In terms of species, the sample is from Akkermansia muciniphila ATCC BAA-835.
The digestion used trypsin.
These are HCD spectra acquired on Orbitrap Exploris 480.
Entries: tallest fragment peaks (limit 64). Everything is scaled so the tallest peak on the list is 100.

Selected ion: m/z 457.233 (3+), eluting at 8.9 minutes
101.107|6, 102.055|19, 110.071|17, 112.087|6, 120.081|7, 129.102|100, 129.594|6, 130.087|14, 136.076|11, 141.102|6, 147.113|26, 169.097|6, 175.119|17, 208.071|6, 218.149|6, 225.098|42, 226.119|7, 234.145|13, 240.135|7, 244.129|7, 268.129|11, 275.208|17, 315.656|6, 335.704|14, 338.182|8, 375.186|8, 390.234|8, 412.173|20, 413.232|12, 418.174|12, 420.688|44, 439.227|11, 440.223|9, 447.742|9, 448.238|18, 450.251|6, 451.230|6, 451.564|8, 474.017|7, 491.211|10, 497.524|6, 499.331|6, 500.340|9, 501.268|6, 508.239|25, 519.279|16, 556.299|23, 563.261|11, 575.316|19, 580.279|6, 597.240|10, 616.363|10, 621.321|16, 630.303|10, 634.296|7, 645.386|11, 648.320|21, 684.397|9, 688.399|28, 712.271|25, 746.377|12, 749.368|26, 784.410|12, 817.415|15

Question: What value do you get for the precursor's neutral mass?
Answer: Computed: 1368.677 Da. Method: (m/z − 1.00728) × 3.

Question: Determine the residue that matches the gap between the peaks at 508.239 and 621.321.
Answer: Measured gap 113.082 versus residue mass 113.084: a match to leucine or isoleucine (L/I).

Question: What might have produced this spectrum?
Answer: KYSELTEEDKK
Est. probability: 0.99

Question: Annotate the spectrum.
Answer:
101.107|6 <a1+>, 102.055|19 <imm. E>, 110.071|17 <none>, 112.087|6 <none>, 120.081|7 <none>, 129.102|100 <y1-H2O+>, 129.594|6 <y2-NH3++>, 130.087|14 <y1-NH3+>, 136.076|11 <imm. Y>, 141.102|6 <none>, 147.113|26 <y1+>, 169.097|6 <none>, 175.119|17 <none>, 208.071|6 <none>, 218.149|6 <none>, 225.098|42 <none>, 226.119|7 <none>, 234.145|13 <none>, 240.135|7 <none>, 244.129|7 <none>, 268.129|11 <none>, 275.208|17 <y2+>, 315.656|6 <y5-H2O++>, 335.704|14 <none>, 338.182|8 <none>, 375.186|8 <y6++>, 390.234|8 <y3+>, 412.173|20 <none>, 413.232|12 <none>, 418.174|12 <none>, 420.688|44 <none>, 439.227|11 <none>, 440.223|9 <none>, 447.742|9 <none>, 448.238|18 <none>, 450.251|6 <none>, 451.230|6 <parent-H2O+++>, 451.564|8 <parent-NH3+++>, 474.017|7 <none>, 491.211|10 <b4-NH3+>, 497.524|6 <none>, 499.331|6 <none>, 500.340|9 <none>, 501.268|6 <y4-H2O+>, 508.239|25 <b4+>, 519.279|16 <y4+>, 556.299|23 <none>, 563.261|11 <none>, 575.316|19 <none>, 580.279|6 <none>, 597.240|10 <none>, 616.363|10 <none>, 621.321|16 <b5+>, 630.303|10 <y5-H2O+>, 634.296|7 <none>, 645.386|11 <none>, 648.320|21 <y5+>, 684.397|9 <none>, 688.399|28 <none>, 712.271|25 <none>, 746.377|12 <none>, 749.368|26 <y6+>, 784.410|12 <none>, 817.415|15 <none>

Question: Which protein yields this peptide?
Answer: Chaperone protein DnaK (dnaK, B2UKV6), residues 76 to 86.

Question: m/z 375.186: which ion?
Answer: The signal at m/z 375.186 is annotated y6++: the last 6 residues (TEEDKK), charge 2+.

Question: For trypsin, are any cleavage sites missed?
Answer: The enzyme failed to cut after K1 and K10, giving a count of 2.